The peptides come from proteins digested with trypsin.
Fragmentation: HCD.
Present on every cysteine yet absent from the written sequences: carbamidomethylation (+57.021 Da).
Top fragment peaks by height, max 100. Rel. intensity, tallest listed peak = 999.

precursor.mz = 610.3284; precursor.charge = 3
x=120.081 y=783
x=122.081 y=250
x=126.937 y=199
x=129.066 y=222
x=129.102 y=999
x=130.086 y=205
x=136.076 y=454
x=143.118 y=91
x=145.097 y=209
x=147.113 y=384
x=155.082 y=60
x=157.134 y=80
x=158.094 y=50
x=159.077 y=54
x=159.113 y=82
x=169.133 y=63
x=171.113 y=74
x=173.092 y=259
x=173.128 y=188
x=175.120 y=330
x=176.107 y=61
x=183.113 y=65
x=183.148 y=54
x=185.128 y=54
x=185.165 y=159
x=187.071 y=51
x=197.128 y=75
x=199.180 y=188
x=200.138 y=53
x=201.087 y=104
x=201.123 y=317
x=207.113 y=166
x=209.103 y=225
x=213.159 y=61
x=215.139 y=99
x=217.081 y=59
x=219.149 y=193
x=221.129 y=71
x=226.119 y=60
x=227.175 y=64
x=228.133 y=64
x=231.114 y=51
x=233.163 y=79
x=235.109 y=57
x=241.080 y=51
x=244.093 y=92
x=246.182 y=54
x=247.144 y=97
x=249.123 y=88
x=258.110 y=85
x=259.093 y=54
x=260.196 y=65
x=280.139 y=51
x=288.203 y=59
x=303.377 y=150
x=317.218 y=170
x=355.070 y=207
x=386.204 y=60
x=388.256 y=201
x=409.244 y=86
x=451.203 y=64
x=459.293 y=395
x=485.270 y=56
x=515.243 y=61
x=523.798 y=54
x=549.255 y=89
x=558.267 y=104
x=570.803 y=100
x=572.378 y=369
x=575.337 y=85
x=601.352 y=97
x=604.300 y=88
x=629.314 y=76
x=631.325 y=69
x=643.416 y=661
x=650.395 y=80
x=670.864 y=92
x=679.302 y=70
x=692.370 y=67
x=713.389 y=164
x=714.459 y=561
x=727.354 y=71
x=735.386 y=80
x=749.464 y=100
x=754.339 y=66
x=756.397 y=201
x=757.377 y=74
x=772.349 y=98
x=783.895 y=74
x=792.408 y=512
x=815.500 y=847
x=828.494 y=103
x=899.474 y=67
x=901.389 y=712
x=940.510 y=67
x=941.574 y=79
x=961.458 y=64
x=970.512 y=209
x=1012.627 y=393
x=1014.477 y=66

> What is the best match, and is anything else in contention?
AGEEEKQEITAAIAAGLK, near certain

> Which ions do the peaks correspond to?
y1 147.11, y2 260.20, y3 317.22, y3 2+ 159.11, y4 388.26, y5 459.29, y6 572.38, y7 643.42, y8 714.46, y9 815.50, b2 129.07, b3 258.11, b7 772.35, b8 901.39, b8 2+ 451.20, b9 1014.48, b10 2+ 558.27, y1-H2O 129.10, y1-NH3 130.09, b7-H2O 754.34, b10-H2O 2+ 549.26, int(EKQ) 386.20

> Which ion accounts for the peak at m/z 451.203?
m/z 451.203 = b8 2+; the first 8 residues (AGEEEKQE), charge 2+.